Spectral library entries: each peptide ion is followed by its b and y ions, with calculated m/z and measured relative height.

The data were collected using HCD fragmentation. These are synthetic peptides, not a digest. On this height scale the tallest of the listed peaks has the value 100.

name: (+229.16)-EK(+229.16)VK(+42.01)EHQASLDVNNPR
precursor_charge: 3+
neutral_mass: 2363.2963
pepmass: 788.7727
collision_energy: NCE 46
mz_array: [175.119, 272.172, 358.739, 359.213, 386.215, 408.273, 493.326, 500.258, 557.847, 599.326, 626.377, 690.406, 714.353, 716.471, 815.539, 827.437, 914.469, 985.506, 1113.565, 1114.687, 1250.624]
intensity_array: [36, 65, 17, 31, 10, 13, 50, 20, 55, 100, 43, 14, 11, 24, 20, 6, 16, 23, 12, 10, 11]
assignment: ["y1", "y2", "b2^2", "b1", "y3", "b3^2", "b4^2", "y4", "b5^2", "y5", "b6^2", "b7^2", "y6", "b2", "b3", "y7", "y8", "y9", "y10", "b5", "y11"]

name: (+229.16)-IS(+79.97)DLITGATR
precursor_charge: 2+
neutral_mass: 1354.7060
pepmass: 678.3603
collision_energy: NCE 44
mz_array: [175.119, 276.167, 343.254, 404.225, 505.273, 618.357, 625.280, 731.441, 738.364, 846.468]
intensity_array: [92, 9, 100, 22, 17, 10, 14, 78, 19, 9]
assignment: ["y1", "y2", "b1", "y4", "y5", "y6", "b3", "y7", "b4", "y8"]

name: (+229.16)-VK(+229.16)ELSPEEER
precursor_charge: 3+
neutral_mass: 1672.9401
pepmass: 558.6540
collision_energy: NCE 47
mz_array: [175.119, 304.162, 329.239, 343.752, 408.273, 433.204, 464.815, 508.331, 562.247, 621.379, 659.299, 673.362, 746.332, 815.539, 988.458]
intensity_array: [100, 46, 21, 11, 56, 19, 23, 32, 4, 9, 22, 3, 16, 8, 8]
assignment: ["y1", "y2", "b1", "b2^2", "b3^2", "y3", "b4^2", "b5^2", "y4", "b7^2", "y5", "y9^2", "y6", "b3", "y8"]

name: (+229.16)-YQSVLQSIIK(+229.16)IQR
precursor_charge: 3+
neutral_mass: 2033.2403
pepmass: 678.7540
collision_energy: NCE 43
mz_array: [175.119, 303.178, 387.263, 393.234, 416.262, 443.805, 500.347, 521.292, 543.863, 607.893, 608.324, 664.435, 707.393, 713.969, 757.485, 773.519, 810.000, 820.477, 866.542, 886.604, 930.572, 948.535, 999.688, 1035.567, 1086.720, 1148.651, 1214.778, 1261.735, 1327.862, 1426.931, 1513.963]
intensity_array: [100, 22, 9, 58, 19, 7, 9, 50, 7, 7, 79, 11, 74, 3, 10, 13, 10, 31, 4, 15, 10, 13, 8, 12, 21, 3, 14, 3, 13, 2, 3]
assignment: ["y1", "y2", "y4^2", "b1", "y3", "y5^2", "y6^2", "b2", "y7^2", "y8^2", "b3", "y9^2", "b4", "y10^2", "y11^2", "y4", "b10^2", "b5", "b11^2", "y5", "b12^2", "b6", "y6", "b7", "y7", "b8", "y8", "b9", "y9", "y10", "y11"]

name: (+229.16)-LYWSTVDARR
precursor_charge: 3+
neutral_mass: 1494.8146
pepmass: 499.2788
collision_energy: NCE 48
mz_array: [166.114, 175.119, 201.632, 259.146, 308.680, 331.220, 343.254, 359.204, 402.257, 402.720, 495.759, 506.318, 517.284, 616.353, 692.397, 779.429, 880.477]
intensity_array: [2, 85, 55, 3, 2, 1, 100, 2, 10, 2, 2, 58, 4, 1, 9, 5, 1]
assignment: ["y2^2", "y1", "y3^2", "y4^2", "y5^2", "y2", "b1", "y6^2", "y3", "y7^2", "y8^2", "b2", "y4", "y5", "b3", "b4", "b5"]

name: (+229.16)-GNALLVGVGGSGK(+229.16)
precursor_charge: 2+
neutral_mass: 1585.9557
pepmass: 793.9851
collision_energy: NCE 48
mz_array: [287.192, 376.276, 401.235, 433.297, 472.272, 520.329, 577.351, 585.356, 634.372, 698.440, 733.441, 790.462, 797.508, 854.530, 889.530, 1002.615]
intensity_array: [21, 11, 70, 11, 100, 6, 6, 79, 17, 28, 4, 11, 6, 6, 5, 1]
assignment: ["b1", "y1", "b2", "y2", "b3", "y3", "y4", "b4", "y5", "b5", "y6", "y7", "b6", "b7", "y8", "y9"]

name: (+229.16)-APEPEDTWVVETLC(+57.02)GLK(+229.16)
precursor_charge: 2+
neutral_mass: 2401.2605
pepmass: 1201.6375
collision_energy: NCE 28
mz_array: [301.207, 376.276, 489.360, 527.303, 546.381, 706.412, 753.398, 819.496, 868.425, 920.544, 938.490, 969.473, 1049.586, 1051.537, 1148.655, 1155.552, 1247.723, 1254.620, 1353.689, 1433.802, 1482.731, 1534.850, 1875.972]
intensity_array: [100, 51, 6, 80, 28, 32, 16, 14, 97, 24, 19, 8, 30, 74, 37, 12, 17, 17, 15, 8, 12, 39, 5]
assignment: ["b1", "y1", "y2", "b3", "y3", "y4", "b5", "y5", "b6", "y6", "y14^2", "b7", "y7", "y16^2", "y8", "b8", "y9", "b9", "b10", "y10", "b11", "y11", "y14"]

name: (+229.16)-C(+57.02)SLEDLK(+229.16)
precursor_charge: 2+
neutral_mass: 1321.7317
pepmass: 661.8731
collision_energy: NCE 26
mz_array: [376.276, 390.201, 477.233, 489.360, 590.317, 604.387, 719.360, 733.429, 834.386, 846.513, 933.545, 947.471]
intensity_array: [17, 20, 9, 95, 11, 15, 15, 13, 100, 10, 24, 12]
assignment: ["y1", "b1", "b2", "y2", "b3", "y3", "b4", "y4", "b5", "y5", "y6", "b6"]

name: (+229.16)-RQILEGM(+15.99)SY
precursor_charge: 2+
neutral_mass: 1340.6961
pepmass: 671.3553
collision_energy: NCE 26
mz_array: [182.081, 269.113, 370.753, 386.271, 416.149, 435.274, 463.785, 473.170, 514.330, 537.302, 580.818, 602.213, 627.414, 715.297, 740.498, 869.541, 926.562, 1073.598]
intensity_array: [17, 36, 7, 12, 5, 95, 17, 9, 10, 77, 100, 6, 19, 10, 28, 36, 22, 21]
assignment: ["y1", "y2", "b4^2", "b1", "y3", "b5^2", "b6^2", "y4", "b2", "b7^2", "b8^2", "y5", "b3", "y6", "b4", "b5", "b6", "b7"]

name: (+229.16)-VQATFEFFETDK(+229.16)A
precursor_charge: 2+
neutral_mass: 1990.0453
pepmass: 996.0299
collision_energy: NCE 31
mz_array: [447.313, 528.334, 562.340, 629.382, 663.387, 776.450, 792.430, 905.493, 939.498, 1052.561, 1086.567, 1199.630, 1215.609, 1328.672, 1362.678, 1463.726, 1544.747]
intensity_array: [100, 40, 12, 25, 25, 14, 13, 30, 18, 12, 16, 6, 10, 7, 14, 9, 12]
assignment: ["y2", "b3", "y3", "b4", "y4", "b5", "y5", "b6", "y6", "b7", "y7", "b8", "y8", "b9", "y9", "y10", "b11"]

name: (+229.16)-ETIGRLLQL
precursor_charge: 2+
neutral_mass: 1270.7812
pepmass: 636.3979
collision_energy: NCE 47
mz_array: [132.102, 260.160, 359.213, 373.245, 393.737, 450.279, 460.260, 506.821, 570.851, 573.345, 630.366, 642.430, 699.451, 786.467, 812.535, 913.583]
intensity_array: [14, 20, 71, 3, 64, 9, 100, 7, 3, 67, 41, 4, 19, 1, 9, 19]
assignment: ["y1", "y2", "b1", "y3", "b5^2", "b6^2", "b2", "b7^2", "b8^2", "b3", "b4", "y5", "y6", "b5", "y7", "y8"]